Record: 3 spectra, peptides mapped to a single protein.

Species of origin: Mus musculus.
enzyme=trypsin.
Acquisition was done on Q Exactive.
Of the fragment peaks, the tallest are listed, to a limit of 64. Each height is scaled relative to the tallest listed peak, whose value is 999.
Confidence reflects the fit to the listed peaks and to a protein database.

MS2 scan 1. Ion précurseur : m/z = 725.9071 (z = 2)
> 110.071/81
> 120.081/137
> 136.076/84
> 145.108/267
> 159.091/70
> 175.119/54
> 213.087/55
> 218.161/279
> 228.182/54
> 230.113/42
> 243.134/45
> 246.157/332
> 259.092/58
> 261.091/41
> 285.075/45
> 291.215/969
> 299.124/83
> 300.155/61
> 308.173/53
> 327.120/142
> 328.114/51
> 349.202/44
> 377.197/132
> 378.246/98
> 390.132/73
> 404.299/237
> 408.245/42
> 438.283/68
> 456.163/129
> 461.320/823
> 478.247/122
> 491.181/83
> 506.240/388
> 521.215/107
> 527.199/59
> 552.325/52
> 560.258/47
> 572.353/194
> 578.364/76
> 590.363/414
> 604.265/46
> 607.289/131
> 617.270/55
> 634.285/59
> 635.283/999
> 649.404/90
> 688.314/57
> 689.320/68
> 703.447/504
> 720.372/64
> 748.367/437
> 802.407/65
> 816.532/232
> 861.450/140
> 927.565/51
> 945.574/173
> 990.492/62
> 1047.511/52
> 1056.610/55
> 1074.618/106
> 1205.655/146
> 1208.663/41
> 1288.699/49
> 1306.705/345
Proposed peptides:
- (+144.10)-TMEEILEGLK(+144.10) (99%)
Fragment ions:
ion	m/z
b4	635.283
y1	291.215
y3	461.320
y5	703.447
b5	748.367
y4	590.363
b3	506.240
b1	246.157
a1	218.161
intact tag	145.108
y2	404.299
y6	816.532
y4-18	572.353
y7	945.574
y9	1205.655
b6	861.450
b2	377.197
a4	607.289
a3	478.247
y8	1074.618
int MEE	390.132
a5	720.372
b7	990.492
int LEG	300.155
int EE	259.092
b4-18	617.270
y8-18	1056.610
b8	1047.511
y7-18	927.565
int EI	243.134
a2	349.202
int ME	261.091

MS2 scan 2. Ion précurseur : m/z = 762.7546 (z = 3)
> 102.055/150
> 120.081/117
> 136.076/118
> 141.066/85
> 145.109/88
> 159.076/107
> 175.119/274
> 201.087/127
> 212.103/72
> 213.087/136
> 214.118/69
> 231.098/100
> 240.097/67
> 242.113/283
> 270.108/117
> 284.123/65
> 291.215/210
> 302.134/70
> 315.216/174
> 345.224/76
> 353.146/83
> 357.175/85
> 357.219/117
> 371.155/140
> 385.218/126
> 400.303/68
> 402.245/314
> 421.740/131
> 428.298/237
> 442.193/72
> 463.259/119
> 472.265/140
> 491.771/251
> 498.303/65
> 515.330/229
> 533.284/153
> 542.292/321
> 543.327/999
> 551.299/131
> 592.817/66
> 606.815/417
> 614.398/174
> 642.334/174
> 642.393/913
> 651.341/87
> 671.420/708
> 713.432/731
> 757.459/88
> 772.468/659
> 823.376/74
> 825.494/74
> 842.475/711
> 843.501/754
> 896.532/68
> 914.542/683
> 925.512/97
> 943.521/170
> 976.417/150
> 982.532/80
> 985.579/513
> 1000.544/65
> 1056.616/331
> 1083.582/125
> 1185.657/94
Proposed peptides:
- (+144.10)-AVLDVAETGTEAAAATGVIGGIR (99%)
Fragment ions:
ion	m/z
b4	543.327
b5	642.393
y9	843.501
b6	713.432
b7	842.475
y7	671.420
y10	914.542
y8	772.468
y11	985.579
y12	1056.616
y4	402.245
y1	175.119
b3	428.298
y5	515.330
y6	614.398
b2	315.216
b8	943.521
imm. E	102.055
int ET-18	213.087
int AE	201.087
y4-17	385.218
b10-18	1083.582
int TG	159.076
int ET	231.098
b8-18	925.512
y13	1185.657
intact tag	145.109
int TG-18	141.066
b9-18	982.532
y3	345.224
y9-18	825.494
int AET	302.134
int AAA	214.118
a3	400.303
y10-18	896.532
int AET-18	284.123
y5-17	498.303
b9	1000.544

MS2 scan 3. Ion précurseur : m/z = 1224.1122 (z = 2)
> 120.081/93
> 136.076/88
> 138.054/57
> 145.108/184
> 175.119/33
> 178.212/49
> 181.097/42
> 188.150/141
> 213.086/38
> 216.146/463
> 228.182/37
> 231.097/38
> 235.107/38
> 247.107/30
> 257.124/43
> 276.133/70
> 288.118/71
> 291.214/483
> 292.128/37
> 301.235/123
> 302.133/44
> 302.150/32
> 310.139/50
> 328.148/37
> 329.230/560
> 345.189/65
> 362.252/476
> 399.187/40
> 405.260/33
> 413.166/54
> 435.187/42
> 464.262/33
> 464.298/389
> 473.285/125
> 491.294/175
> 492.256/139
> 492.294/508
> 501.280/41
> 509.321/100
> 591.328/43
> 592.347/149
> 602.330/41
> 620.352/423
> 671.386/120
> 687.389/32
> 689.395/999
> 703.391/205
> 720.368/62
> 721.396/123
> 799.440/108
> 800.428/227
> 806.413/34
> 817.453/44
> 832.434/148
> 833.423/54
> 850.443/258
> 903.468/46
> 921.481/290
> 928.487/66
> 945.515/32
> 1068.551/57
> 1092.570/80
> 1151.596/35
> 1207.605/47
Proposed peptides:
- (+144.10)-ALYQTEAFTADFQQPTEAK(+144.10) (90%)
Fragment ions:
ion	m/z
y5	689.395
b2	329.230
b3	492.294
y1	291.214
y2	362.252
b1	216.146
b4	620.352
a3	464.298
b7	921.481
b6	850.443
y6-17	800.428
b5-18	703.391
intact tag	145.108
y3	491.294
y4	592.347
b6-18	832.434
a1	188.150
y3-18	473.285
a2	301.235
b5	721.396
y5-18	671.386
y6-18	799.440
imm. F	120.081
imm. Y	136.076
y8	1092.570
int TAD	288.118
int FQ	276.133
y7-17	928.487
b8	1068.551
b6-17	833.423
int PTE-18	310.139
y9	1207.605
b7-18	903.468
y6	817.453
int TEA	302.133
int QQ	257.124
int FTAD	435.187
int PTEA	399.187
int TE	231.097
int TE-18	213.086
int YQ	292.128
int PTE	328.148
y7	945.515

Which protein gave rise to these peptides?
Serine protease inhibitor A3K (Serpina3k, P07759).

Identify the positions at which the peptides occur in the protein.
TMEEILEGLK (94-103), ALYQTEAFTADFQQPTEAK (158-176), AVLDVAETGTEAAAATGVIGGIR (361-383).

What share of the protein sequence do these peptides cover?
Coverage = 52/418 residues = 12%.